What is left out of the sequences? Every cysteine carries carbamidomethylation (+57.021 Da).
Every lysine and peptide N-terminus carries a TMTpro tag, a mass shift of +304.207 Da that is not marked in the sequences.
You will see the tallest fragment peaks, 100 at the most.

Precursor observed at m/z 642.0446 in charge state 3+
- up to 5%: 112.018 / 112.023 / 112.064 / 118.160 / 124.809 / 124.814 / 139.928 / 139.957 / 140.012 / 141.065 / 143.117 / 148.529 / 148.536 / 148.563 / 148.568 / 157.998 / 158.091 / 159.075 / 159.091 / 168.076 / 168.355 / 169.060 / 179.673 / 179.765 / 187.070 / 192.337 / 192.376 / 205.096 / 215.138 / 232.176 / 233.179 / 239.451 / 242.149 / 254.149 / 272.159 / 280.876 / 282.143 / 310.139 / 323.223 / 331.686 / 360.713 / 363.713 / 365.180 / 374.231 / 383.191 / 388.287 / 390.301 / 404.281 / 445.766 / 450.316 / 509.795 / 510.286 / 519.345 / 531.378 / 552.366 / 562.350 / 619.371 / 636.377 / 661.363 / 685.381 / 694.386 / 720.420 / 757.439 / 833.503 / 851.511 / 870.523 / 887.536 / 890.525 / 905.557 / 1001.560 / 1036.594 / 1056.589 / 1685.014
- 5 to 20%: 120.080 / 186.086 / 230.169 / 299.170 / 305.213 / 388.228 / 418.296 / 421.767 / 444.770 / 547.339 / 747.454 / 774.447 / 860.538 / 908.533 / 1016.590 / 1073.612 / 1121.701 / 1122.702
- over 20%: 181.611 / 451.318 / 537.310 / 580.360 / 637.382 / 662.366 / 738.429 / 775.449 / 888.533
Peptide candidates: {"LEDLIQGLTGEK": 0.90}
Formula: C73[13C]14H148N16[15N]4O27
Precursor mass error: -2.8 ppm
Share of listed intensity explained: 73%
Bond coverage: 11 of 11
Neutral mass: 1923.112 Da
Stretches of unproven order: none
Peak annotations:
| m/z | ion |
|---|---|
| 451.318 | y1 |
| 580.360 | y2 |
| 637.382 | y3 |
| 738.429 | y4 |
| 851.511 | y5 |
| 908.533 | y6 |
| 1036.594 | y7 |
| 418.296 | b1 |
| 547.339 | b2 |
| 662.366 | b3 |
| 775.449 | b4 |
| 888.533 | b5 |
| 1016.590 | b6 |
| 1073.612 | b7 |
| 562.350 | y2-H2O |
| 619.371 | y3-H2O |
| 720.420 | y4-H2O |
| 360.713 | y4-H2O++ |
| 833.503 | y5-H2O |
| 890.525 | y6-H2O |
| 445.766 | y6-H2O++ |
| 509.795 | y7-H2O++ |
| 510.286 | y7-NH3++ |
| 757.439 | b4-H2O |
| 870.523 | b5-H2O |
| 1056.589 | b7-NH3 |
| 390.301 | a1 |
| 519.345 | a2 |
| 747.454 | a4 |
| 860.538 | a5 |
| 141.065 | internal TG-H2O |
| 158.091 | internal QG-CO |
| 159.075 | internal TG |
| 169.060 | internal GE-H2O |
| 186.086 | internal QG |
| 187.070 | internal GE |
| 215.138 | internal LT |
| 242.149 | internal IQ |
| 254.149 | internal GLT-H2O |
| 272.159 | internal GLT |
| 299.170 | internal IQG |
| 305.213 | cleaved tag |

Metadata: Sample source (organism): Homo sapiens. Recorded for this sample: material: Merkel cell carcinoma cells. The digesting enzyme was trypsin. Peptides were fragmented with HCD and the spectra were recorded on Orbitrap Eclipse.